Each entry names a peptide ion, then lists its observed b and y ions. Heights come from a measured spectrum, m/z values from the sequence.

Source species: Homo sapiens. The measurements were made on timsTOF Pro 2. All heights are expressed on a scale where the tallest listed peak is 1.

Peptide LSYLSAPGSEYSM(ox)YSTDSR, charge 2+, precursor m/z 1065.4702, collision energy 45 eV
364.187: 0.373 "b3"; 477.271: 0.283 "b4"; 478.226: 0.275 "y4"
564.303: 0.243 "b5"; 565.258: 0.478 "y5"; 635.340: 1.000 "b6"
728.321: 0.215 "y6"; 789.414: 0.490 "b8"; 875.356: 0.437 "y7"
876.446: 0.474 "b9"; 962.388: 0.312 "y8"; 1398.548: 0.393 "y12"
1495.601: 0.235 "y13"; 1653.670: 0.174 "y15"

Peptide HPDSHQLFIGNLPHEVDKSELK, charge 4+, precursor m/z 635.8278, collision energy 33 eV
260.197: 0.228 "y2"; 350.146: 0.302 "b3"; 351.651: 1.000 "b6^2"
389.239: 0.218 "y3"; 408.193: 0.641 "b7^2"; 437.178: 0.128 "b4"
474.256: 0.209 "y8^2"; 476.271: 0.205 "y4"; 481.728: 0.228 "b8^2"
538.270: 0.222 "b9^2"; 542.785: 0.385 "y9^2"; 574.237: 0.583 "b5"
591.312: 0.475 "y10^2"; 604.366: 0.153 "y5"; 623.802: 0.203 "b11^2"
680.344: 0.074 "b12^2"; 702.295: 0.266 "b6"; 719.393: 0.137 "y6"
733.386: 0.278 "y13^2"; 789.928: 0.442 "y14^2"; 797.400: 0.195 "b14^2"
815.379: 0.102 "b7"; 818.462: 0.157 "y7"; 861.921: 0.169 "b15^2"
863.462: 0.262 "y15^2"; 920.004: 0.174 "y16^2"; 947.504: 0.147 "y8"
962.448: 0.118 "b8"; 1181.616: 0.064 "y10"; 1246.596: 0.161 "b11"

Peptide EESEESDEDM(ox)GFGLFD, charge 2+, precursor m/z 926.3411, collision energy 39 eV
259.092: 0.818 "b2"; 281.113: 0.770 "y2"; 394.197: 0.436 "y3"
451.219: 0.406 "y4"; 475.167: 0.673 "b4"; 802.344: 0.915 "y7"
806.269: 1.000 "b7"; 935.311: 0.885 "b8"; 1197.374: 0.388 "b10"
1401.464: 0.461 "b12"; 1571.569: 0.297 "b14"

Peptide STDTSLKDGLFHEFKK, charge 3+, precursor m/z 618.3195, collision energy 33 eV
405.162: 0.483 "b4"; 418.227: 0.687 "y6^2"; 422.276: 0.737 "y3"
551.319: 0.682 "y4"; 624.840: 0.598 "y10^2"; 651.820: 0.606 "b12^2"
681.382: 0.831 "y11^2"; 688.378: 0.737 "y5"; 716.341: 0.411 "b13^2"
724.898: 0.449 "y12^2"; 775.422: 0.555 "y13^2"; 832.936: 0.466 "y14^2"
848.400: 0.525 "b8"; 853.923: 0.377 "b15^2"; 883.460: 0.559 "y15^2"
905.421: 0.589 "b9"; 1018.505: 1.000 "b10"; 1120.579: 0.403 "y9"
1248.674: 0.479 "y10"; 1361.758: 0.496 "y11"

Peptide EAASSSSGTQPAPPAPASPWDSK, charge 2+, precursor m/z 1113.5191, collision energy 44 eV
359.156: 0.370 "b4"; 533.220: 0.255 "b6"; 632.304: 0.850 "y5"
677.274: 0.725 "b8"; 719.336: 0.520 "y6"; 778.321: 0.690 "b9"
790.373: 0.710 "y7"; 887.426: 0.580 "y8"; 906.380: 0.510 "b10"
1074.470: 1.000 "b12"; 1152.568: 0.690 "y11"; 1223.605: 0.410 "y12"
1320.658: 0.430 "y13"; 1339.612: 0.375 "b15"

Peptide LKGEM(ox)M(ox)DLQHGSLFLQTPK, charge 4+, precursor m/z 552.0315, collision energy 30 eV
242.186: 0.312 "b2"; 244.166: 0.642 "y2"; 345.213: 0.499 "y3"
361.664: 0.277 "b6^2"; 367.216: 0.365 "y6^2"; 419.178: 0.285 "b7^2"
473.272: 0.198 "y4"; 575.286: 0.299 "b5"; 586.356: 1.000 "y5"
608.278: 0.289 "b10^2"; 636.789: 0.189 "b11^2"; 680.305: 0.302 "b12^2"
733.424: 0.208 "y6"; 736.847: 0.491 "b13^2"; 742.399: 0.469 "y13^2"
810.381: 0.230 "b14^2"; 837.348: 0.112 "b7"; 846.508: 0.193 "y7"
990.562: 0.143 "y9"; 1078.491: 0.193 "b9"

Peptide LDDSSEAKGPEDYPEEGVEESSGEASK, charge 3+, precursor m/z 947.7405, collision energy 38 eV
344.145: 0.116 "b3"; 434.225: 0.518 "y4"; 491.246: 0.410 "y5"
578.278: 0.585 "y6"; 647.252: 0.470 "b6"; 665.310: 0.442 "y7"
704.299: 1.000 "b13^2"; 717.815: 0.873 "y14^2"; 794.353: 0.769 "y8"
817.347: 0.486 "b15^2"; 846.384: 0.562 "b8"; 881.868: 0.637 "b16^2"
910.379: 0.741 "b17^2"; 923.395: 0.741 "y9"; 959.913: 0.749 "b18^2"
969.908: 0.235 "y18^2"; 1022.464: 0.211 "y10"; 1079.485: 0.255 "y11"
1088.956: 0.618 "b20^2"; 1097.985: 0.570 "y21^2"; 1132.472: 0.685 "b21^2"
1206.022: 0.422 "y23^2"; 1208.528: 0.243 "y12"; 1364.565: 0.534 "y26^2"
1407.591: 0.195 "b13"